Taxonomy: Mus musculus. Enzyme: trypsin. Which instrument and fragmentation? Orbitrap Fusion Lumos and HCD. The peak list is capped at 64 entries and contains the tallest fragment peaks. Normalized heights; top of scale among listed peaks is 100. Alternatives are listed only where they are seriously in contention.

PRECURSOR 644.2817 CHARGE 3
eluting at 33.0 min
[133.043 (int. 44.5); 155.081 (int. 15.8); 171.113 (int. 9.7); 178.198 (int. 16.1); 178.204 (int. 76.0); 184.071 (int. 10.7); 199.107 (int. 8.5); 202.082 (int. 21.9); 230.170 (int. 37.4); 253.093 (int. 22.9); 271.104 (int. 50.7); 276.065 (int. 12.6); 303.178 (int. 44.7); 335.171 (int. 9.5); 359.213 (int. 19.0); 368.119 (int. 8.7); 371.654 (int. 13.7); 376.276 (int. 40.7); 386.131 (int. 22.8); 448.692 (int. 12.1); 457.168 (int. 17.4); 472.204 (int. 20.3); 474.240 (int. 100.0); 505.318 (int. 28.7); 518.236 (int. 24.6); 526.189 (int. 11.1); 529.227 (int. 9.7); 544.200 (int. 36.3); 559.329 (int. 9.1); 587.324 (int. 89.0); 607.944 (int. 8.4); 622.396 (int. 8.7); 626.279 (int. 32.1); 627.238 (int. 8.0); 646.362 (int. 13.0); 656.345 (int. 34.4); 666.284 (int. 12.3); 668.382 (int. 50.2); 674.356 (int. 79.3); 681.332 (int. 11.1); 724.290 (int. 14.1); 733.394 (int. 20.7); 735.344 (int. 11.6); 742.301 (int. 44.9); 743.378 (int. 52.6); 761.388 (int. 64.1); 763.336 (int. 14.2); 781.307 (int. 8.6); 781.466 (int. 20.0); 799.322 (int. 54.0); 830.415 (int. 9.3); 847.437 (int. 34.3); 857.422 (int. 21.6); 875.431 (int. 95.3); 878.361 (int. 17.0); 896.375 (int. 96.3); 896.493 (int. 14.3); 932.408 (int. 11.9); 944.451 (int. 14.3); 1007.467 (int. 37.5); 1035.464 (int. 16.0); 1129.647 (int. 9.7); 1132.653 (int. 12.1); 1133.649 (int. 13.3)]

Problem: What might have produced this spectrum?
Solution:
1. [+229.1629]-EDLSSNC[+57.0215]PGPTSADHD	99%

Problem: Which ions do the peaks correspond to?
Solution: imm. C(cam) (133.043), int(PG) (155.081), int(PT-28) (171.113), int(SN-18) (184.071), int(PT) (199.107), int(SN) (202.082), intact tag (230.170), y2-18 (253.093), y2 (271.104), b1 (359.213), y3-18 (368.119), y7^2 (371.654), y3 (386.131), y9^2 (448.692), y4 (457.168), int(PTSAD) (472.204), b2 (474.240), y5-18 (526.189), y5 (544.200), a3 (559.329), b3 (587.324), y6-18 (627.238), a4 (646.362), b4-18 (656.345), b4 (674.356), y7-18 (724.290), a5 (733.394), y7 (742.301), b5-18 (743.378), b5 (761.388), y8-18 (781.307), y8 (799.322), a6 (847.437), b6-18 (857.422), b6 (875.431), y9-18 (878.361), y9 (896.375), a7 (1007.467), b7 (1035.464)

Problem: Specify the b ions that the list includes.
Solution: b1, b2, b3, b4, b5, b6 and b7.

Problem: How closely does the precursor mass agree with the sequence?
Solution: From the calculated m/z, 644.2811, an error of +1.0 ppm follows.